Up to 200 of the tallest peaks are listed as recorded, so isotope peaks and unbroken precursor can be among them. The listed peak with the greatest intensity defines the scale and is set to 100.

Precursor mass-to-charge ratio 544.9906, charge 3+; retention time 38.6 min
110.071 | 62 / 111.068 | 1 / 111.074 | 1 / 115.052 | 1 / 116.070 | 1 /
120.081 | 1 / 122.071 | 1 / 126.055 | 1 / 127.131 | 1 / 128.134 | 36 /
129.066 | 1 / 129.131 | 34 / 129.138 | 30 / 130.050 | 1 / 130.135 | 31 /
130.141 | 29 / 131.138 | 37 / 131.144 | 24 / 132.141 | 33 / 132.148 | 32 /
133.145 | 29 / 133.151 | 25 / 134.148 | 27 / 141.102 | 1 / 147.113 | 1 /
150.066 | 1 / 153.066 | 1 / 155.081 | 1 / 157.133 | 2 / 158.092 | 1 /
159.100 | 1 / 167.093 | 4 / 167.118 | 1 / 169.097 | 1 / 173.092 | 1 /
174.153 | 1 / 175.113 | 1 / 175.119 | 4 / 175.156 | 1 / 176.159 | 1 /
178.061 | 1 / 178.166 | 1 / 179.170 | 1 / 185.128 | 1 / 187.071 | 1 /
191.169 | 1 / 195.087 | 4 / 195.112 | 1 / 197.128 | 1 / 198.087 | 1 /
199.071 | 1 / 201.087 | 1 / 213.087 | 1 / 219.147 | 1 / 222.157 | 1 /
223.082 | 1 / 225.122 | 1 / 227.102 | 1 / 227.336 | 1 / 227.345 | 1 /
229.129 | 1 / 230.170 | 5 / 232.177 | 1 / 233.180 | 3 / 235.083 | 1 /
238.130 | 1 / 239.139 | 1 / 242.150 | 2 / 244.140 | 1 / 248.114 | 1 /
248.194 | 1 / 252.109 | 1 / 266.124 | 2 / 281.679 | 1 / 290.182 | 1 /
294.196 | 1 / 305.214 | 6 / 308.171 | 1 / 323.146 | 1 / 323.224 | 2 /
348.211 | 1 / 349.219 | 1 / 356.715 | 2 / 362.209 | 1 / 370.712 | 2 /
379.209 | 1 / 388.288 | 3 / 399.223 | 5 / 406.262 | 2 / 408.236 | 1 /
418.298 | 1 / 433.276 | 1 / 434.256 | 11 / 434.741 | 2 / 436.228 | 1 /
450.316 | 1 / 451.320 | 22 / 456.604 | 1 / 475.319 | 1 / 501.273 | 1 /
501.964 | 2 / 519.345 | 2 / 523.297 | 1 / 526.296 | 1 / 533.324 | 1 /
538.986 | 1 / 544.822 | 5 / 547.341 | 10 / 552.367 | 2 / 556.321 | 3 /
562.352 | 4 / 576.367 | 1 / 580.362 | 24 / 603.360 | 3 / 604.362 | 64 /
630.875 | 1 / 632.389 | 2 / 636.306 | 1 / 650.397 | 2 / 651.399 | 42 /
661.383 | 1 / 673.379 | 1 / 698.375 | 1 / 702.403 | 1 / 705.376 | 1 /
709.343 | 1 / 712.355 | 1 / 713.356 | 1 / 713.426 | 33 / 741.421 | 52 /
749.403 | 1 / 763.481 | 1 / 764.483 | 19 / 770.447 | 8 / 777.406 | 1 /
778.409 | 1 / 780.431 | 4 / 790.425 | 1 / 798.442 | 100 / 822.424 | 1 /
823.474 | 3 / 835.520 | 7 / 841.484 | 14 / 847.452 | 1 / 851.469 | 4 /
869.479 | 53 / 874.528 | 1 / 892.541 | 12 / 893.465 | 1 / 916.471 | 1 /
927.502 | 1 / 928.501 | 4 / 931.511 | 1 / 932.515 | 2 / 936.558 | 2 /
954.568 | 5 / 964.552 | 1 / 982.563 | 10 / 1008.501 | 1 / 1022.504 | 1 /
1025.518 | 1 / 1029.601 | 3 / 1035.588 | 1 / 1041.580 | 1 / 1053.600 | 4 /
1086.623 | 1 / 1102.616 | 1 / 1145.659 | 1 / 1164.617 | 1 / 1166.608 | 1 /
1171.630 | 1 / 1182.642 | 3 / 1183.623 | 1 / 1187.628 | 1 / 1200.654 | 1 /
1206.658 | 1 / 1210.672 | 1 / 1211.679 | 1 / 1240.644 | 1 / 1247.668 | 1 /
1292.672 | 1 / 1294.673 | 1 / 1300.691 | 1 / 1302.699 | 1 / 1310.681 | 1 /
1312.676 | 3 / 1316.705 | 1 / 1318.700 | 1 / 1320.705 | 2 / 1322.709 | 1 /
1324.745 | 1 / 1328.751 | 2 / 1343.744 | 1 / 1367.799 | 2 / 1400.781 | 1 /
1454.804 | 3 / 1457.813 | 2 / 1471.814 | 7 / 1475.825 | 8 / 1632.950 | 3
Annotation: 110.071 immonium H | 111.074 immonium H 13C | 127.131 reporter | 128.134 reporter | 129.066 int. GA | 129.131 reporter | 129.138 reporter | 130.135 reporter | 130.141 reporter | 131.138 reporter | 131.144 reporter | 132.141 reporter | 132.148 reporter | 133.145 reporter | 133.151 reporter | 134.148 reporter | 157.133 int. AL-CO | 167.093 int. GH-CO | 173.092 int. AE-CO | 185.128 int. AL | 195.087 int. GH | 201.087 int. AE | 242.150 int. GAL | 252.109 int. GHG | 266.124 int. HGA | 281.679 y2-H2O²⁺ | 305.214 cleaved tag | 308.171 int. LGH | 323.146 int. GHGA | 362.209 b4-H2O²⁺ | 379.209 int. HGAL | 406.262 a1 | 434.256 b1 | 451.320 y1 | 519.345 a2 | 538.986 p-H2O³⁺ | 547.341 b2 | 562.352 y2-H2O | 576.367 a3 | 580.362 y2 | 604.362 b3 | 651.399 y3 | 713.426 a4 | 741.421 b4 | 764.483 y4 | 770.447 a5 | 780.431 b5-H2O | 798.442 b5 | 835.520 y5 | 841.484 a6 | 851.469 b6-H2O | 869.479 b6 | 874.528 y6-H2O | 892.541 y6 | 954.568 a7 | 964.552 b7-H2O | 982.563 b7 | 1029.601 y7 | 1035.588 b8-H2O | 1053.600 b8 | 1086.623 y8 | 1182.642 b9 | 1632.950 p
Sequence: (tmtpro)-ELGHGALAEK(tmtpro)
Conf.: secure, 99%
Modifications: a TMTpro tag on the N-terminus and a TMTpro tag on K10; Explained intensity: 87%; Cleavages seen: 9 of 9; Protein match: Polyribonucleotide nucleotidyltransferase 1, mitochondrial (Pnpt1, G3V6G7); Taxon: Rattus norvegicus; Measured neutral mass: 1631.950 Da; Order not shown by the fragments: none

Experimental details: Origin (species): Rattus norvegicus. Sample conditions: material: hippocampus; time: aged (70 weeks old at start); tmt mix: ethanol gavage and water gavage rats; fraction: 23. For digestion, trypsin was used. Recorded on Q Exactive HF.